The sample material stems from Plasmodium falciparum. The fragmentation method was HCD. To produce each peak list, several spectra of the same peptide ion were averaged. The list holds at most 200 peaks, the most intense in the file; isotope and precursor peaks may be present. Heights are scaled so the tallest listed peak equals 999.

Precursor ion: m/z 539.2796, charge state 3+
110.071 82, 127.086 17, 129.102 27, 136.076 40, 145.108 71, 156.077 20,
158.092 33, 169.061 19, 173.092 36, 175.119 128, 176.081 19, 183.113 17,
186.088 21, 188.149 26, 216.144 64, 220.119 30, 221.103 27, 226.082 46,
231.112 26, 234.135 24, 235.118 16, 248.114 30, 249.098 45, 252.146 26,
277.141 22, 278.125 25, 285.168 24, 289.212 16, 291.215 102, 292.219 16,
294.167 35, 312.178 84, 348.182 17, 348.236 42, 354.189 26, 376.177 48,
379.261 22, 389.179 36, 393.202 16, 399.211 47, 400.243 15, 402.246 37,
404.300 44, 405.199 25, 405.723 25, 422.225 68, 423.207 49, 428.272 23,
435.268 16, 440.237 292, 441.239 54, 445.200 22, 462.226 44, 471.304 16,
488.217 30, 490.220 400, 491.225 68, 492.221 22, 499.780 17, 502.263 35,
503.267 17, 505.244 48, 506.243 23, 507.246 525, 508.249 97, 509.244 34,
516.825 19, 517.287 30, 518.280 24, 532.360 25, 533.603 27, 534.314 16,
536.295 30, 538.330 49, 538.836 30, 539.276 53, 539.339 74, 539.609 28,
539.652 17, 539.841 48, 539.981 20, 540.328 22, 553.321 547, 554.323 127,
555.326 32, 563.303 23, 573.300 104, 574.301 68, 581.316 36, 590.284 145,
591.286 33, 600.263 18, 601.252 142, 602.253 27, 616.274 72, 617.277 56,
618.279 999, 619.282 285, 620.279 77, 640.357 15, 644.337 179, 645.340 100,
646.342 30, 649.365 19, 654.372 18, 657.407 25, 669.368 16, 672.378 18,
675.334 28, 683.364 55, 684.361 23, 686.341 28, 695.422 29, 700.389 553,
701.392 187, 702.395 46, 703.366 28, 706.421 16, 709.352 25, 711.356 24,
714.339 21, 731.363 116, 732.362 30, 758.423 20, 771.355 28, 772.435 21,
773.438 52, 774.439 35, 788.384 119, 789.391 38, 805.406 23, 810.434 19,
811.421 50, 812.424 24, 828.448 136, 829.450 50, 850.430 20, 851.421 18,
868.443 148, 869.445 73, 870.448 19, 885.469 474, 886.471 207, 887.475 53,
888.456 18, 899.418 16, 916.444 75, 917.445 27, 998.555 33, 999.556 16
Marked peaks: 175.119 (y1 +R); 312.178 (y2 +H); 440.237 (y3 +Q); 553.321 (y4 +L); 700.389 (y5 +F); 828.448 (y6 +Q); 885.469 (y7 +G); 998.555 (y8 +L); 499.780 (y8++); 216.144 (b1 +(+144.10)-A); 376.177 (b2 +C(+57.02)); 490.220 (b3 +N); 618.279 (b4 +Q); 731.363 (b5 +L); 788.384 (b6 +G); 916.444 (b7 +Q); 158.092 (y1-NH3); 294.167 (y2-H2O); 422.225 (y3-H2O); 423.207 (y3-NH3); 536.295 (y4-NH3); 683.364 (y5-NH3); 811.421 (y6-NH3); 868.443 (y7-NH3); 600.263 (b4-H2O); 601.252 (b4-NH3); 714.339 (b5-NH3); 771.355 (b6-NH3); 899.418 (b7-NH3); 188.149 (a1); 348.182 (a2); 462.226 (a3); 590.284 (a4); 703.366 (a5); 888.456 (a7); 533.603 (p-NH3+++); 539.276 (p+++); 186.088 (internal GQ); 110.071 (imm H); 145.108 (whole tag); 441.239 (y3 iso1); 491.225 (b3 iso1); 492.221 (b3 iso2); 539.609 (p+++ iso1); 554.323 (y4 iso1); 555.326 (y4 iso2); 591.286 (a4 iso1); 602.253 (b4-NH3 iso1); 619.282 (b4 iso1); 620.279 (b4 iso2); 684.361 (y5-NH3 iso1); 701.392 (y5 iso1); 702.395 (y5 iso2); 732.362 (b5 iso1); 789.391 (b6 iso1); 812.424 (y6-NH3 iso1); 829.450 (y6 iso1); 869.445 (y7-NH3 iso1); 870.448 (y7-NH3 iso2); 886.471 (y7 iso1); 887.475 (y7 iso2); 917.445 (b7 iso1); 999.556 (y8 iso1)
Candidate: (+144.10)-AC(+57.02)NQLGQFLQHR
How sure: 0.99
Modifications: an iTRAQ 4-plex tag on the N-terminus and carbamidomethylation on C2
Chemical formula: C66[13C]3H110N23[15N]O19S
Cleavages seen: 11 of 11
Residues whose order the peaks leave open: none